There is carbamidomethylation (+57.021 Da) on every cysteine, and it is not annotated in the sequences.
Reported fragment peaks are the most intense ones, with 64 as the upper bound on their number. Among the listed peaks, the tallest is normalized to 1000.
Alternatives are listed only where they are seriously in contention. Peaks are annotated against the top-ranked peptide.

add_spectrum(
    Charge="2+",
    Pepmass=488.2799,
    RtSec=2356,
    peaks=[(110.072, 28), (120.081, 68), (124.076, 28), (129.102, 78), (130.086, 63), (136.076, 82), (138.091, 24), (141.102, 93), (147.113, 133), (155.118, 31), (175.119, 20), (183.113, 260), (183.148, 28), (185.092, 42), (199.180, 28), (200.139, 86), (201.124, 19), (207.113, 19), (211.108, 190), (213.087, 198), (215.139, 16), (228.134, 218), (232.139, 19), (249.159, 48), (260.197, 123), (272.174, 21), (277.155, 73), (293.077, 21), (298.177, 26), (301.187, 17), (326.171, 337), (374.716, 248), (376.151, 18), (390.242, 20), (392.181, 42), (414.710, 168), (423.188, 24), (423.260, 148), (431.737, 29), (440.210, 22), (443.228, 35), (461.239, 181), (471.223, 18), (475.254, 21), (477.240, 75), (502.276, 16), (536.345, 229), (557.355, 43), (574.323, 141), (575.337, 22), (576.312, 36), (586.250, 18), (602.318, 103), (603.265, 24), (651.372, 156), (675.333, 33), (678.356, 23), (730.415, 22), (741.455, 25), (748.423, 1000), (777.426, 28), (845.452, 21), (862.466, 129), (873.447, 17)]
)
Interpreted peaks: 129.102 is y1-H2O; 130.086 is y1-NH3; 136.076 is Imm-Y; 147.113 is y1; 185.092 is internal-PD-CO; 200.139 is a2; 211.108 is b2-NH3; 213.087 is internal-PD; 228.134 is b2; 249.159 is internal-LY-CO; 260.197 is y2; 277.155 is internal-LY; 326.171 is internal-PDL; 374.716 is y6^2+; 390.242 is internal-LYL; 392.181 is internal-DLY; 423.188 is b4-NH3; 423.260 is y3; 431.737 is y7^2+; 440.210 is b4; 536.345 is y4; 602.318 is internal-PDLYL; 651.372 is y5; 730.415 is y6-H2O; 748.423 is y6; 862.466 is y7
Leading candidate: INPDLYLK
Confidence: very strong, 99%
Modified residues: none | Chemical formula: C46H74N10O13 | Monoisotopic mass: 974.5437 Da | Precursor mass error: +1.6 ppm | Explained intensity: 69% | Protein: Substance-P receptor (TACR1, P25103) | Residues whose order the peaks leave open: none

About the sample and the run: The sample originates from Homo sapiens. The peptide ions were fragmented by HCD.